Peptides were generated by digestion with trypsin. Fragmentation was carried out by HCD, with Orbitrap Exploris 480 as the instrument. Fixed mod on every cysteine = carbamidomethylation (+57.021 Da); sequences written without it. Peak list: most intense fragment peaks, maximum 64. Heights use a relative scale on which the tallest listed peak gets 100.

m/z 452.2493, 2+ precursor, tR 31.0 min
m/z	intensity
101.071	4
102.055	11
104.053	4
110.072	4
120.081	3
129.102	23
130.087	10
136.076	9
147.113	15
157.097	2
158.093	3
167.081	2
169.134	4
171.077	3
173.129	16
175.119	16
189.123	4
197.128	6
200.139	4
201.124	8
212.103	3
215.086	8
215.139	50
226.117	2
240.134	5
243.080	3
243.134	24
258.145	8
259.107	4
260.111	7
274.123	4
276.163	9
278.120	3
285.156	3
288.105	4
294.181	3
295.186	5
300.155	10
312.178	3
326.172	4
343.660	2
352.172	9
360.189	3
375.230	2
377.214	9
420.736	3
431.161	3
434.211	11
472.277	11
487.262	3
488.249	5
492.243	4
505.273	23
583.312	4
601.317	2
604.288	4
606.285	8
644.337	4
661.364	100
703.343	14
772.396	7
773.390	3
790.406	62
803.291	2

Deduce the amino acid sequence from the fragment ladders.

Charge 2+ and m/z 452.2493 put the neutral mass of the precursor at 902.484 Da.

y ions read from the C-terminal end; the starting point is water plus a proton (19.018):
y1 175.119: +156.101 = R
y3 377.214: +202.095 = a gap, perhaps A + M, or T + T
y4 505.273: +128.059 = Q
y(n) 661.364: +156.091 = a gap, perhaps R, or G + V
y(n) 790.406: +129.042 = E
MH+ minus the last y ion: 113.09 = L/I

Here is the b series, read from the N-terminus and starting from a proton (1.007):
b2 243.134: +242.127 = a gap, perhaps E + L/I, or K + N
b3 300.155: +57.021 = G

Joining the ladders at b 300.155 and y 505.273: 99.07 = V

So far the sequence reads LEGVQ[202.095]R, with masses in place of the unread parts. I and L are not distinguished.

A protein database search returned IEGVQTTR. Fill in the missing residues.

202.095: TT, 202.095 by calculation
Total: 902.482 Da calculated, 902.484 Da from the precursor.

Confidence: confident, 99%
Peak identities: 101.071: Q immonium | 102.055: E immonium | 129.102: internal GV-CO | 157.097: internal GV | 158.093: y1-NH3 | 175.119: y1 | 215.139: a2 | 243.134: b2 | 285.156: internal GVQ | 300.155: b3 | 360.189: y3-NH3 | 377.214: y3 | 487.262: y4-H2O | 488.249: y4-NH3 | 505.273: y4 | 644.337: y6-NH3 | 661.364: y6 | 772.396: y7-H2O | 790.406: y7